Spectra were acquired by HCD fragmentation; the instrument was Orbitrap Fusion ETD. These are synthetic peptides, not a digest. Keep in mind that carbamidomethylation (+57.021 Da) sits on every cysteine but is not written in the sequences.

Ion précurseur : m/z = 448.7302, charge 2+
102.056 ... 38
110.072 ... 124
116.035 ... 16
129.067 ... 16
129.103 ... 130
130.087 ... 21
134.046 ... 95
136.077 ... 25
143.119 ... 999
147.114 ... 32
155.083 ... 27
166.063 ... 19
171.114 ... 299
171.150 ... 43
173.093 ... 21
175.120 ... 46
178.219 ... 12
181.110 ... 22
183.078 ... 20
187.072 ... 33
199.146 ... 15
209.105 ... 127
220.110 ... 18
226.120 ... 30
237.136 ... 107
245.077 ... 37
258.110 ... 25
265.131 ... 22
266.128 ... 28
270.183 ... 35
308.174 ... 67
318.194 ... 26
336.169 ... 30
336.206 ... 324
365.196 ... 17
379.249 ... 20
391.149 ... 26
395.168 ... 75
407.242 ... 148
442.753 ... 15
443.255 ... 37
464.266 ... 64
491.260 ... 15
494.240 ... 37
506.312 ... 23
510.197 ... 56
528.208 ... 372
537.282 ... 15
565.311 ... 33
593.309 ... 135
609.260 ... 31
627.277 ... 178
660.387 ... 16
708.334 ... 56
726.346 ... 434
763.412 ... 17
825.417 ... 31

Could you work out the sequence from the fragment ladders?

The precursor appears at m/z 448.7302 with charge 2+; its neutral mass is 895.446 Da.

We read the y series from the C-terminus, starting from water plus a proton (19.018):
y1 134.046: +115.028 = D
y ion 391.149: +257.103 = a gap consistent with A + W, or C(+57.02) + P, or E + Q
y ion 528.208: +137.059 = H
y ion 627.277: +99.069 = V
y ion 726.346: +99.069 = V
y ion 825.417: +99.071 = V
How far from the last y ion to MH+? 71.04 = A

Take a proton (1.007) as the start and read the b series from the N-terminus:
b2 171.114: +170.107 = a gap consistent with A + V, or G + L/I
b3 270.183: +99.069 = V
b5 506.312: +236.129 = a gap consistent with H + V
b ion 763.412: +257.100 = a gap consistent with A + W, or C(+57.02) + P, or E + Q
Between the last b ion and the whole peptide (MH+ - H2O): 115.03 = D

Partial sequence: AVVVH<257.100>D.

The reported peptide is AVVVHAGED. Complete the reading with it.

257.100 Da is AGE, whose residues add up to 257.101.
The peptide's calculated mass is 895.440 Da.

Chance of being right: 99%
What each peak is:
a2	143.119
y7	726.346
y5	528.208
int. VVH	336.206
b2	171.114
y6	627.277
int. VVHA	407.242
int. HA	209.105
immonium H	110.072
int. VH	237.136
y1	134.046
int. HAGE	395.168
int. VHA	308.174
y7-H2O	708.334
y5-H2O	510.197
int. VV-CO	171.150
immonium E	102.056
y2-H2O	245.077
b3	270.183
int. GE	187.072
y8	825.417
int. HAG	266.128
y4	391.149
int. AGE	258.110
b5	506.312
int. HA-CO	181.110
b8	763.412
int. VHAG	365.196
int. AG	129.067
y1-H2O	116.035
int. VV	199.146